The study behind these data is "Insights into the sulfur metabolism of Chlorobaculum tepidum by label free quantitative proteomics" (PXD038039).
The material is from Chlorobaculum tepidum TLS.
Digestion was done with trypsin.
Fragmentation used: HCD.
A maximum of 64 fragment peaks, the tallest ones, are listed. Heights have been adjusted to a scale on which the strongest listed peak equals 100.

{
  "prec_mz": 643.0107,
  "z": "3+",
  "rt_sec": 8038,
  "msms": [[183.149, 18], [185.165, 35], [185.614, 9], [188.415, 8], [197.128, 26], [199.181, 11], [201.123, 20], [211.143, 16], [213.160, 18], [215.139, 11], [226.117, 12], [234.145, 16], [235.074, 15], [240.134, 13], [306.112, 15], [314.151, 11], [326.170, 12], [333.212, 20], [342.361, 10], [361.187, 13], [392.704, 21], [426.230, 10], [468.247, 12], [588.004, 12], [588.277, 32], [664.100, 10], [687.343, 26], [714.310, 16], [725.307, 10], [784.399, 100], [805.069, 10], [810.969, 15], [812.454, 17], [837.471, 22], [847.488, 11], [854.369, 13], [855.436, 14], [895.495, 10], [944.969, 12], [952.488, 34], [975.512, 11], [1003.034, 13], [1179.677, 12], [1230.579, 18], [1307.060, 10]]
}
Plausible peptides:
  LVSGNIIDYPAPVYSYR (90%)
Calculated mass: 1925.9887 Da
Precursor error: +11.2 ppm
Share of listed intensity explained: 45%
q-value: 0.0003
Labelled peaks:
| m/z | ion |
|---|---|
| 588.277 | y4 |
| 687.343 | y5 |
| 784.399 | y6 |
| 392.704 | y6^2 |
| 855.436 | y7 |
| 952.488 | y8 |
| 1230.579 | y10 |
| 213.160 | b2 |
| 812.454 | b8 |
| 975.512 | b9 |
| 185.165 | a2 |
| 197.128 | int(PV) |